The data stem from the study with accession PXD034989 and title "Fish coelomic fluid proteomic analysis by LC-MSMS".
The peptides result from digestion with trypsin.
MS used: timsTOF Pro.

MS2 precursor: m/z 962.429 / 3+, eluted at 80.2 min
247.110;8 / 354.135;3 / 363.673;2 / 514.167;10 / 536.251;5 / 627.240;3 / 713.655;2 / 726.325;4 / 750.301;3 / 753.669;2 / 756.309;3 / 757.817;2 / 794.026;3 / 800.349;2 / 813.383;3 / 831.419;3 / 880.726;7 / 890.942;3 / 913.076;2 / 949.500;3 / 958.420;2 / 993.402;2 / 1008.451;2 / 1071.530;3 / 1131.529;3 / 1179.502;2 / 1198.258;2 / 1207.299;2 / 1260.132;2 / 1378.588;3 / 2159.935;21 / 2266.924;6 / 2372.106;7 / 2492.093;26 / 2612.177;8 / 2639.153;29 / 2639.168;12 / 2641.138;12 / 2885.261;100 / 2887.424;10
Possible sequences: {"[-17.0265]-QGANC[+57.0215]LVYDNENHHTTFSGHLLFPM": "uncertain, 60%", "other": "uncertain, 40%"}
Neutral mass: 2884.265 Da
Assigned peaks:
247.110;8 y2 / 354.135;3 b4 / 363.673;2 unknown / 514.167;10 b5 / 536.251;5 C[+57.0215]LVY internal / 627.240;3 b6 / 713.655;2 unknown / 726.325;4 b7 / 750.301;3 unknown / 753.669;2 unknown / 756.309;3 unknown / 757.817;2 unknown / 794.026;3 unknown / 800.349;2 unknown / 813.383;3 unknown / 831.419;3 unknown / 880.726;7 unknown / 890.942;3 unknown / 913.076;2 unknown / 949.500;3 unknown / 958.420;2 unknown / 993.402;2 unknown / 1008.451;2 unknown / 1071.530;3 unknown / 1131.529;3 unknown / 1179.502;2 unknown / 1198.258;2 unknown / 1207.299;2 unknown / 1260.132;2 unknown / 1378.588;3 y24-H2O(2+) / 2159.935;21 y18 / 2266.924;6 unknown / 2372.106;7 y20 / 2492.093;26 b22 / 2612.177;8 unknown / 2639.153;29 unknown / 2639.168;12 b23 / 2641.138;12 unknown / 2885.261;100 precursor / 2887.424;10 unknown